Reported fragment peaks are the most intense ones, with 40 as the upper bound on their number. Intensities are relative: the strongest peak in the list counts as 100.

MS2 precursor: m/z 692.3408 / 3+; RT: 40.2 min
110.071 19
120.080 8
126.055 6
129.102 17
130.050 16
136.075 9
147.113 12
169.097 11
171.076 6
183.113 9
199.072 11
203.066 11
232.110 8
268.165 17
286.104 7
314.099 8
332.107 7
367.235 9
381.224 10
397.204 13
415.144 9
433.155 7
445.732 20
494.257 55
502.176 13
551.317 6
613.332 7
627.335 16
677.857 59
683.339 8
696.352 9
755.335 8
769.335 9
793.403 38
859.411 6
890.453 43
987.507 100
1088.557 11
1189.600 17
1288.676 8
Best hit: [+42.0106]-SSDTSPAVVTTPPPPSMPHK
Posterior probability: 99%
Explained intensity: 76%; Cleavages seen: 12 of 19; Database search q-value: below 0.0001; Protein match: Gamma-adducin (Add3, Q9QYB5); Protein positions: 2-21
Fragment ions: 110.071: Imm-H; 129.102: y1-18; 130.050: b1; 147.113: y1; 169.097: internal PA; 199.072: b2-18; 203.066: internal SD; 268.165: internal PAV; 314.099: b3-18; 332.107: b3; 367.235: internal PAVV; 381.224: y3; 397.204: y7^2; 415.144: b4-18; 433.155: b4; 445.732: y8^2; 494.257: y9^2; 502.176: b5-18; 696.352: y6; 769.335: b8-18; 793.403: y7; 890.453: y8; 987.507: y9; 1088.557: y10; 1189.600: y11; 1288.676: y12

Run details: Organisms in this study: Homo sapiens and Mus musculus. Sample details: strain: C57BL/6; material: cerebellum; genotype: wild type; extract: whole tissue lysate (8 M urea); method: Orbitrap Exploris 480. For digestion, trypsin was used. The technique used to fragment the peptides was HCD.